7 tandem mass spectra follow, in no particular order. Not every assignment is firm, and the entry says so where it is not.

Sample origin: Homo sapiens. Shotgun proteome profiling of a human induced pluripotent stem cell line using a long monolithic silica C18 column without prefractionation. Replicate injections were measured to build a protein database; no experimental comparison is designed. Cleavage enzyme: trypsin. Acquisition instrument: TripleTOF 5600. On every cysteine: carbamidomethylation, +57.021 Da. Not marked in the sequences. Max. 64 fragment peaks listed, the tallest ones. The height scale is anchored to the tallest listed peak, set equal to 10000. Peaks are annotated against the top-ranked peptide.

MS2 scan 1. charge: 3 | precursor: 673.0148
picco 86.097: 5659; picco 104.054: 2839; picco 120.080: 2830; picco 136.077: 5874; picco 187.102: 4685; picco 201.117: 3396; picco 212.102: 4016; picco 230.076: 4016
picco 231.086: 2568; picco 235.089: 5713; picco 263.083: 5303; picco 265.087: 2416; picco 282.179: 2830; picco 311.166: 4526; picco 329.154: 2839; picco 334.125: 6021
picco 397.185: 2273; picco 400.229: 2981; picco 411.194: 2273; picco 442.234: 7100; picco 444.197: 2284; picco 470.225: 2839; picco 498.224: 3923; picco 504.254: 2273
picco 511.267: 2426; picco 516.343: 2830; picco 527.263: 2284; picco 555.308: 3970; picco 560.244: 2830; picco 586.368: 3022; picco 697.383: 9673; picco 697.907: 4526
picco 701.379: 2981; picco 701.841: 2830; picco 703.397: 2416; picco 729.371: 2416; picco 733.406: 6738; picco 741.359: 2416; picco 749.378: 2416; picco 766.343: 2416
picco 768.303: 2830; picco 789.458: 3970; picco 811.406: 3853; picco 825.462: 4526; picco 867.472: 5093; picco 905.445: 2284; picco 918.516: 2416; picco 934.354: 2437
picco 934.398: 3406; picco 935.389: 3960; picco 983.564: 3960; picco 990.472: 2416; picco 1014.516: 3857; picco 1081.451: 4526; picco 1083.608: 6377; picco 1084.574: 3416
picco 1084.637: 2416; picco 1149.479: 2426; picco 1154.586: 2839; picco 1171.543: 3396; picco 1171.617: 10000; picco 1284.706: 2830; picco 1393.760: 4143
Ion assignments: no ion series assigned
Interpretation: no reliable match

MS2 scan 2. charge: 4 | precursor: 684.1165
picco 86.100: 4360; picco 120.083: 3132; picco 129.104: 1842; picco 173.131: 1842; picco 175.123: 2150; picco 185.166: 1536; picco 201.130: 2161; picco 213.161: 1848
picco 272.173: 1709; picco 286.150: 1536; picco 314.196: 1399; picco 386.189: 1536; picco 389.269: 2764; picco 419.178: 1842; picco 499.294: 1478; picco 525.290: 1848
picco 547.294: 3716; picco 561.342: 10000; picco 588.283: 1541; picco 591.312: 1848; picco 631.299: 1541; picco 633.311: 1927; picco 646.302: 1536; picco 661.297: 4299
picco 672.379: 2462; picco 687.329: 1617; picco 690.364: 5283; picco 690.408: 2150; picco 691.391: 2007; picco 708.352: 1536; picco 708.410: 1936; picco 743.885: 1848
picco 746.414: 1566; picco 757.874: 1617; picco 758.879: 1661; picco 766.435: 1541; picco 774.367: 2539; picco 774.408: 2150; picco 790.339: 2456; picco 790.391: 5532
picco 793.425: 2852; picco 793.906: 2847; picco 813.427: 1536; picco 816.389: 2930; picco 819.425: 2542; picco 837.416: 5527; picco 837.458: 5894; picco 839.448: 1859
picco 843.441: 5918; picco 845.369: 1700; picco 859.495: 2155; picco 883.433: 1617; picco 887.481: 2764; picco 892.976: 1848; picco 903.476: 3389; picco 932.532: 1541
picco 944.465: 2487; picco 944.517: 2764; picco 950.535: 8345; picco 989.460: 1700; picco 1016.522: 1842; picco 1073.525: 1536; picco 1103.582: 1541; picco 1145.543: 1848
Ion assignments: Imm-F 120.083 | y1 175.123 | y5-H2O++ 272.173 | y5 561.342 | y6-H2O 672.379 | b13++ 757.874 | b14++ 793.425 | y7-H2O 819.425 | y7 837.458 | b7 845.369 | y8-H2O 932.532 | y8 950.535
Interpretation: IKEDEDDKTVLDLAVVLFETATLR
Confidence: uncertain, 60%
Could also be: another sequence or form, uncertain, 40%

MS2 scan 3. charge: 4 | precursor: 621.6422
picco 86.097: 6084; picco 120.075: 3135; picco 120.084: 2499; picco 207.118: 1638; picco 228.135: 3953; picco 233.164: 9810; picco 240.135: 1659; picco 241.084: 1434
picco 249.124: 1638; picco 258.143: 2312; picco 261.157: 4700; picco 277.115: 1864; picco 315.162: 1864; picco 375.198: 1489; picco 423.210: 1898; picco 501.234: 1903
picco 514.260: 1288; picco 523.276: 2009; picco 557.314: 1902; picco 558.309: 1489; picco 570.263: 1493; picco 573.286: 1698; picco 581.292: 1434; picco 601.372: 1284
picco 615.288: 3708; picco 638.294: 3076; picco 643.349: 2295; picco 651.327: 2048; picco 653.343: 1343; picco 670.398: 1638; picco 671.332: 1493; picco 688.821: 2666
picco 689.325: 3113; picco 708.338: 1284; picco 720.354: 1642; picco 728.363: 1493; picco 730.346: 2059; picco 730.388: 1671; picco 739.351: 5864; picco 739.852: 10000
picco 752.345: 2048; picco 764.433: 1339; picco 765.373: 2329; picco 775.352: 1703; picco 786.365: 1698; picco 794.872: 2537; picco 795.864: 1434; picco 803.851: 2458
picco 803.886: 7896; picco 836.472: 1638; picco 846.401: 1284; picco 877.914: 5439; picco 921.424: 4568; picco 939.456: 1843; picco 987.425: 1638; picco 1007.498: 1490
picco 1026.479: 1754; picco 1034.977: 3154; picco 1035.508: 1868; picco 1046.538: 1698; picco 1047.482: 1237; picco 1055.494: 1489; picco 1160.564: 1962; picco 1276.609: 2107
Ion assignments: no ion series assigned
Interpretation: no confident match

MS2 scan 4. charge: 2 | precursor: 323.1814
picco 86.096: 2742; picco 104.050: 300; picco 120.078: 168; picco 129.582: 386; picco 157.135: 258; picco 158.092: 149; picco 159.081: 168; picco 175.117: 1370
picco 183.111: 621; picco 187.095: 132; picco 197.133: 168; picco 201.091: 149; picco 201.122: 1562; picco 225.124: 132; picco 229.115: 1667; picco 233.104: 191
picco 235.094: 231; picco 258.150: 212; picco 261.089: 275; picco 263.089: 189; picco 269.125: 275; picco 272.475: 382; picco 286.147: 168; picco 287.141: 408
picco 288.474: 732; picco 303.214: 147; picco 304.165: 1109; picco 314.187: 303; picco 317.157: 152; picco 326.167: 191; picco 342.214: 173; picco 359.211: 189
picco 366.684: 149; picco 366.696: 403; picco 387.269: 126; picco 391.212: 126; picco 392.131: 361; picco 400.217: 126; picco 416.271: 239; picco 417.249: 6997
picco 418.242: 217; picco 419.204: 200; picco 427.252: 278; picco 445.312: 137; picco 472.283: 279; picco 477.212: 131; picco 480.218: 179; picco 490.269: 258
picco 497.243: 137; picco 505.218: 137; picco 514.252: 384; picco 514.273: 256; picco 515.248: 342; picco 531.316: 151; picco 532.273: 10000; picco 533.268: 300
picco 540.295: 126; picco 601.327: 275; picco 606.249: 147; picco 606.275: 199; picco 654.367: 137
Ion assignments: no ion series assigned
Interpretation: no reliable match

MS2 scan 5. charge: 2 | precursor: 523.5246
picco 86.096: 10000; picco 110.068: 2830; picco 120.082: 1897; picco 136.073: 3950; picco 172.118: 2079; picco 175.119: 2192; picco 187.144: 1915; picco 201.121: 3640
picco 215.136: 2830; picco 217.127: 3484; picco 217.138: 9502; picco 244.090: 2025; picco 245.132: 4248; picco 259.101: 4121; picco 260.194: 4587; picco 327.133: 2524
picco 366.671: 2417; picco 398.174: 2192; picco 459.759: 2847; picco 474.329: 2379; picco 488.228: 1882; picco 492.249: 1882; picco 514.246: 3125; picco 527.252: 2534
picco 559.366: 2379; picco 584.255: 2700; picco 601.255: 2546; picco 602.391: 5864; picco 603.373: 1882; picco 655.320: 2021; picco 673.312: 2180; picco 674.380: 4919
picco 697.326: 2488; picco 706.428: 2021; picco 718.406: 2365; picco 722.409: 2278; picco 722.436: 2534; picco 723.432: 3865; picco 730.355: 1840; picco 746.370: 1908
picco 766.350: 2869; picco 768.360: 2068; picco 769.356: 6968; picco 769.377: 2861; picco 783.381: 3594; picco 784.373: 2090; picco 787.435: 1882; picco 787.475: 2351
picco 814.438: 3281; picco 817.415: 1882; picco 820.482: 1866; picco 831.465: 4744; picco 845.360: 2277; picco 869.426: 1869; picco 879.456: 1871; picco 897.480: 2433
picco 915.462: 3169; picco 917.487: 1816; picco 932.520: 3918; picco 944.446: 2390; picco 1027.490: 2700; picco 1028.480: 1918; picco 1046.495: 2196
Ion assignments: no ion series assigned
Interpretation: none found

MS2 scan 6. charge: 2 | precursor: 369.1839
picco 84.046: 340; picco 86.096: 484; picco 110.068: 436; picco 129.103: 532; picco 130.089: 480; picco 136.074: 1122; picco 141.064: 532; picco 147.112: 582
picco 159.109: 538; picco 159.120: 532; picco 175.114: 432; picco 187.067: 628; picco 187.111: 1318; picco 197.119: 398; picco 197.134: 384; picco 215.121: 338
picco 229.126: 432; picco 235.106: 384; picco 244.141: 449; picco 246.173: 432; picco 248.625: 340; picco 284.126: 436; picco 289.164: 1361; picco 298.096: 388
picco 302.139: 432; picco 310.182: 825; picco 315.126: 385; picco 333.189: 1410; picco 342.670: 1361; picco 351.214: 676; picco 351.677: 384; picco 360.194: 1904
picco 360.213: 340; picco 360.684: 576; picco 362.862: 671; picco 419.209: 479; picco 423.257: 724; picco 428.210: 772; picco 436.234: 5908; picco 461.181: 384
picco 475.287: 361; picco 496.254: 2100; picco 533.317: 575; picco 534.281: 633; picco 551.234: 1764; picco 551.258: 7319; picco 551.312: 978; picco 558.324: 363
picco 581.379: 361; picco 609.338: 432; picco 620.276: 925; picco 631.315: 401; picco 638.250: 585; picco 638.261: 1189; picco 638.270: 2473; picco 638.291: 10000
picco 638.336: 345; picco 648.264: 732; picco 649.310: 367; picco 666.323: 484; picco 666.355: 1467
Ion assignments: b2 187.111 | b3-H2O 284.126 | y3 289.164 | b3 302.139 | y4-NH3 419.209 | y4 436.234 | y5 551.258 | y6-H2O 620.276 | y6 638.291
Interpretation: VSDFGGR
Confidence: uncertain, 55%
Could also be: another sequence or form, uncertain, 45%

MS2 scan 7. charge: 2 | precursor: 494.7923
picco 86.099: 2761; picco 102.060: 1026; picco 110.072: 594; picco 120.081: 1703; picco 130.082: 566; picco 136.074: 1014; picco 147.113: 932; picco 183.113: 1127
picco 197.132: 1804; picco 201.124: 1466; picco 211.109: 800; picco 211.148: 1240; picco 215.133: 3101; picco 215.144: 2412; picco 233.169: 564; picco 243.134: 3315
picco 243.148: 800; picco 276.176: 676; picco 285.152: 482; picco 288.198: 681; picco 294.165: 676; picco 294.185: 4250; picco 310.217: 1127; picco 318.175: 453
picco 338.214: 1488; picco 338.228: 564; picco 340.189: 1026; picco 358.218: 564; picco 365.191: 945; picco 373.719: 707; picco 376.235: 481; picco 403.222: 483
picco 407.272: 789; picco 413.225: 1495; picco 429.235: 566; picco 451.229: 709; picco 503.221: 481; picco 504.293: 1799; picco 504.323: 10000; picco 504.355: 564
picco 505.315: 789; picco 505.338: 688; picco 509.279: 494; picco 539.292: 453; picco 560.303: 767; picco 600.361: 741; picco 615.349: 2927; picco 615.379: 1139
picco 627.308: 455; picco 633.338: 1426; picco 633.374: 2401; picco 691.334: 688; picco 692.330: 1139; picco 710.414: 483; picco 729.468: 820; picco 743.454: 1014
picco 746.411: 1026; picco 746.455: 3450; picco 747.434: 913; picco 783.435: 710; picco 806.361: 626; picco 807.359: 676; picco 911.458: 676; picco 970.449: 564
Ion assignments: Imm-L/I 86.099 | Imm-F 120.081 | y1 147.113 | a2 215.144 | b2 243.134 | y2-H2O 276.176 | y2 294.185 | b3-H2O 338.214 | int LEP 340.189 | int PLF 358.218 | y6++ 373.719 | y3 407.272 | y4 504.323 | y5-H2O 615.349 | y5 633.374 | y6 746.455
Interpretation: ELLEPLFK
Confidence: favoured, 70%
Could also be: another sequence or form, outside chance, 30%